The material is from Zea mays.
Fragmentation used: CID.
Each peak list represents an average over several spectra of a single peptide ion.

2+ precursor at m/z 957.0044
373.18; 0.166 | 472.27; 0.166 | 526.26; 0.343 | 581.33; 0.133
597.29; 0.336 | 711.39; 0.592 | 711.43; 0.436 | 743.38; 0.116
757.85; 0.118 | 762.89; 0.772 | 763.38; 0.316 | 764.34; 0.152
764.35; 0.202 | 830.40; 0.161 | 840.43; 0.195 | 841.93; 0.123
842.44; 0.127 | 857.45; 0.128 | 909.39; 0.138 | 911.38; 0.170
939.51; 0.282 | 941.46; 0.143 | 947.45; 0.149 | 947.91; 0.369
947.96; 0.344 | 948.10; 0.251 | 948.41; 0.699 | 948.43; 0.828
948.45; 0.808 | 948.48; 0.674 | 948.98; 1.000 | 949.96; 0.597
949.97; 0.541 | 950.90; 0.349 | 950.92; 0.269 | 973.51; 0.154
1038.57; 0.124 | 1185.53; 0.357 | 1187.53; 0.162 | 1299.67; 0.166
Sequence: QIFPGASSSVVEPAAPIDK, probability 90%
Elemental formula: C86H137N21O28
Share of listed intensity explained: 37%
Order not fixed by the main ion series: Q1-F3, P4-S9, P16-K19
Peak assignments: 373.18 (FPGA internal); 472.27 (y4); 526.26 (b5-NH3); 597.29 (b6-NH3); 711.39 (y7); 762.89 (y16++); 840.43 (y8); 939.51 (y9); 948.48 (parent-NH3++); 948.98 (parent-NH3++ isotope); 1038.57 (y10); 1299.67 (b13)